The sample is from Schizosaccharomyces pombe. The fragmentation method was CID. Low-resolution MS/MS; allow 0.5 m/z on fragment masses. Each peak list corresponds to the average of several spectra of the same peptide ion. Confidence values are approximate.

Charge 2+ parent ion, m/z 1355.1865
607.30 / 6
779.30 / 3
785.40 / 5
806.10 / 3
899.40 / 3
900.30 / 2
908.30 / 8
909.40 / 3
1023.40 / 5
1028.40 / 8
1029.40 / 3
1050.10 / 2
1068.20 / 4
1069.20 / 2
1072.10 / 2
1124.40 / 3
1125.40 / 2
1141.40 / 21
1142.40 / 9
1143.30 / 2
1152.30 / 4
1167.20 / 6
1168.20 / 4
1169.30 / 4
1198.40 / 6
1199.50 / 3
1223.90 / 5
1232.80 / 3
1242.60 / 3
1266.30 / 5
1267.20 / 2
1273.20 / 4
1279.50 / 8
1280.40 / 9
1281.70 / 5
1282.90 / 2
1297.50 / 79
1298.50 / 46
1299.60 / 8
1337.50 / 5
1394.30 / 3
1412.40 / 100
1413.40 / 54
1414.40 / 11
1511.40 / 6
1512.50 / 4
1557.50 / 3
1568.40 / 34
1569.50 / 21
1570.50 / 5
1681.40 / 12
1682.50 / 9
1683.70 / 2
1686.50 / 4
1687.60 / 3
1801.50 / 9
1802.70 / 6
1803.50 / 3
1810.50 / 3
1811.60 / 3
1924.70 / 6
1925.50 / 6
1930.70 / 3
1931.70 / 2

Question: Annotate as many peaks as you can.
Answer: y_5 = 607.30 | y_7 = 779.30 | b_8 = 899.40 | y_8 = 908.30 | y_8 isotope = 909.40 | y_9 = 1023.40 | b_9 = 1028.40 | b_9 isotope = 1029.40 | b_10-NH3 = 1124.40 | b_10-NH3 isotope = 1125.40 | b_10 = 1141.40 | b_10 isotope = 1142.40 | y_10 = 1152.30 | b_11 = 1198.40 | b_11 isotope = 1199.50 | y_22 2+ = 1242.60 | b_12-H2O = 1279.50 | b_12-NH3 = 1280.40 | b_12 = 1297.50 | b_12 isotope = 1298.50 | y_12 = 1412.40 | y_12 isotope = 1413.40 | y_13 = 1511.40 | y_13 isotope = 1512.50 | b_14 = 1557.50 | y_14 = 1568.40 | y_14 isotope = 1569.50 | y_15 = 1681.40 | y_15 isotope = 1682.50 | b_15 = 1686.50 | b_15 isotope = 1687.60 | b_16 = 1801.50 | b_16 isotope = 1802.70 | y_17 = 1924.70 | y_17 isotope = 1925.50 | b_17 = 1930.70 | b_17 isotope = 1931.70

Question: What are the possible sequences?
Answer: KPADLFLNEIGVPYEDEGDYVVVK
Certainty: 99%
Other possibilities: none

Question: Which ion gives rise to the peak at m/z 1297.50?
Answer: m/z 1297.50 is due to b_12, that is, the first 12 residues (KPADLFLNEIGV), charge 1+.

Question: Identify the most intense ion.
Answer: Peak m/z 1412.40 -> y_12: the last 12 residues (PYEDEGDYVVVK), charge 1+.

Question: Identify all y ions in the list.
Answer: y5, y7, y8, y9, y10, y12, y13, y14, y15, y17 and y22.

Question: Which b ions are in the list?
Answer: b8, b9, b10, b11, b12, b14, b15, b16 and b17.